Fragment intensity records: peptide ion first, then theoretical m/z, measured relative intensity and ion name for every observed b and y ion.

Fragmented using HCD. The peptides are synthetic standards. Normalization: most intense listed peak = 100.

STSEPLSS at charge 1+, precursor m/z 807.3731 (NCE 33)
189.087 13 b2
193.082 10 y2
276.119 4 b3
306.166 8 y3
403.219 100 y4
405.162 8 b4
502.214 3 b5
615.298 5 b6

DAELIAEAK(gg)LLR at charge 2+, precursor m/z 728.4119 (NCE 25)
175.119 14 y1
187.071 10 b2
288.203 11 y2
316.114 52 b3
401.287 10 y3
429.198 71 b4
457.775 1 y7^2
542.282 30 b5
570.859 13 y9^2
613.319 14 b6
635.380 9 y10^2
643.425 14 y4
670.898 2 y11^2
714.462 23 y5
742.362 8 b7
813.399 6 b8
843.505 33 y6
914.542 100 y7
1027.626 43 y8
1055.537 3 b9
1140.710 8 y9
1168.621 3 b10
1269.753 1 y10
1281.705 4 b11

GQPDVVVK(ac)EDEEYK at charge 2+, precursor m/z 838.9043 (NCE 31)
147.113 9 y1
186.087 43 b2
310.176 18 y2
398.167 1 b4
439.219 7 y3
497.235 10 b5
541.256 3 y8^2
568.261 14 y4
596.304 5 b6
640.324 1 y10^2
683.288 18 y5
695.372 3 b7
746.364 39 y12^2
812.331 34 y6
982.436 77 y7
1081.505 100 y8
1180.573 71 y9
1279.642 24 y10
1394.669 15 y11
1491.721 49 y12

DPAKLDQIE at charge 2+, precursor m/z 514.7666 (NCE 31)
148.060 67 y1
213.087 13 b2
261.145 27 y2
284.124 12 b3
320.669 2 b6^2
384.698 21 b7^2
412.219 8 b4
441.240 4 b8^2
457.253 11 y8^2
525.303 14 b5
640.330 10 b6
745.409 7 y6
768.389 100 b7
816.446 9 y7
881.473 18 b8

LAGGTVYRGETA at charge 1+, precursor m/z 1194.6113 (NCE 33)
400.219 23 b5
499.287 36 b6
533.268 28 y5
696.331 29 y6
795.400 20 y7
818.452 100 b8
953.469 13 y9
1004.516 86 b10
1105.564 30 b11

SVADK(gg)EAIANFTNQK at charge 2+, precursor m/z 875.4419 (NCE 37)
147.113 25 y1
187.108 83 b2
258.145 73 b3
275.171 28 y2
373.172 13 b4
389.214 70 y3
490.262 63 y4
615.310 13 b5
637.330 51 y5
751.373 47 y6
822.410 100 y7
935.495 42 y8
1006.532 56 y9
1135.574 36 y10

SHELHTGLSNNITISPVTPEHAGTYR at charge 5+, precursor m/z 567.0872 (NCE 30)
175.119 1 y1
225.098 14 b2
302.646 1 b5^2
352.677 8 y6^2
353.169 4 b6^2
354.141 7 b3
381.680 4 b7^2
397.523 1 b11^3
409.875 15 y11^3
417.199 1 y7^2
438.222 9 b8^2
438.886 5 y12^3
439.230 4 y3
465.725 23 y8^2
467.225 3 b4
468.900 8 b13^3
481.738 8 b9^2
496.251 7 y4
516.249 31 y9^2
538.760 35 b10^2
565.783 7 y10^2
567.289 48 y5
595.781 100 b11^2
604.284 6 b5
614.309 55 y11^2
652.323 11 b12^2
657.826 41 y12^2
702.847 7 b13^2
704.347 9 y6
714.367 5 y13^2
762.353 3 b7
764.891 9 y14^2
833.390 4 y7
875.437 5 b8
930.443 62 y8
962.469 1 b9
1031.490 20 y9
1076.512 2 b10
1130.559 4 y10
1190.555 2 b11
1227.612 5 y11
1314.644 1 y12

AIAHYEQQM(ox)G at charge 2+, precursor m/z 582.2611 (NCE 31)
185.128 28 b2
223.075 100 y2
256.166 5 b3
343.169 3 b6^2
351.133 14 y3
393.224 34 b4
407.198 49 b7^2
471.227 36 b8^2
479.192 3 y4
544.745 18 b9^2
556.288 28 b5
685.330 44 b6
813.389 66 b7
908.357 1 y7
941.448 65 b8
979.394 5 y8

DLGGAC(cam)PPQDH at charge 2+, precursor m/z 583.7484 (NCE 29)
156.077 2 y1
229.118 18 b2
271.104 3 y2
286.140 5 b3
297.138 3 y5^2
343.161 7 b4
377.153 9 y6^2
414.198 13 b5
469.693 3 y9^2
496.215 13 y4
574.229 6 b6
593.268 100 y5
753.298 22 y6
824.336 8 y7
881.357 13 y8
938.378 55 y9

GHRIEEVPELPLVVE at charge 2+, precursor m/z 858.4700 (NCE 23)
247.129 6 y2
346.197 2 y3
556.334 27 y5
580.807 12 b10^2
629.333 16 b11^2
669.418 2 y6
685.875 45 b12^2
722.358 4 b6
735.409 100 b13^2
784.943 53 b14^2
821.426 39 b7
895.513 24 y8
1047.522 4 b9
1160.606 29 b10
1370.743 4 b12
1469.811 4 b13

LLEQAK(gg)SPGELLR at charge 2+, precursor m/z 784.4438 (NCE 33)
175.119 11 y1
227.175 27 b2
288.203 4 y2
356.218 10 b3
401.287 10 y3
484.277 6 b4
507.291 2 y8^2
530.330 2 y4
542.809 4 y9^2
555.314 8 b5
587.351 6 y5
606.838 2 y10^2
671.360 6 y11^2
684.404 82 y6
727.902 7 y12^2
771.436 100 y7
797.452 5 b6
884.484 3 b7
1013.574 53 y8
1084.611 51 y9
1212.670 19 y10
1341.712 18 y11